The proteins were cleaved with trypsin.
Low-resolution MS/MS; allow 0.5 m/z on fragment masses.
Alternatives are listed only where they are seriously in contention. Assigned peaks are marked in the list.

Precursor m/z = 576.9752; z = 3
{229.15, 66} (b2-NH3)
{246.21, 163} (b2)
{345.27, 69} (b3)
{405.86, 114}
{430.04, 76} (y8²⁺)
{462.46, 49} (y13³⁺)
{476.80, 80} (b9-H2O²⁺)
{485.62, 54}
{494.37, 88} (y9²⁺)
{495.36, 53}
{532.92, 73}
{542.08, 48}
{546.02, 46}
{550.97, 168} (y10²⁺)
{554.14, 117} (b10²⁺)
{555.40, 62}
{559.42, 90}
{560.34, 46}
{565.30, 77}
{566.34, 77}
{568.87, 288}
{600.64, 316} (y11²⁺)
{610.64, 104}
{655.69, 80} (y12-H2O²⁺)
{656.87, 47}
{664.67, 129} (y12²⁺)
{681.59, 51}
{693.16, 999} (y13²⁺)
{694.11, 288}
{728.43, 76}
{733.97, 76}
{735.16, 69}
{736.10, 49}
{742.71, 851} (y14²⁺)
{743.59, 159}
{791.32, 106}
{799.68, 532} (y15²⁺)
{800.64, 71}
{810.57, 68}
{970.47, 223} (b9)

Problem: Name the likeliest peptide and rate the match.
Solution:
1. MNVGQVLEVHLGYAAK [99%]

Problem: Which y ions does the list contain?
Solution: y8, y9, y10, y11, y12, y13, y14 and y15.

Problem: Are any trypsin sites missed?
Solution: No site was missed.

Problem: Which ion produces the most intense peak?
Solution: Ion: y13²⁺. m/z: 693.16. Corresponds to the last 13 residues (GQVLEVHLGYAAK), charge 2+.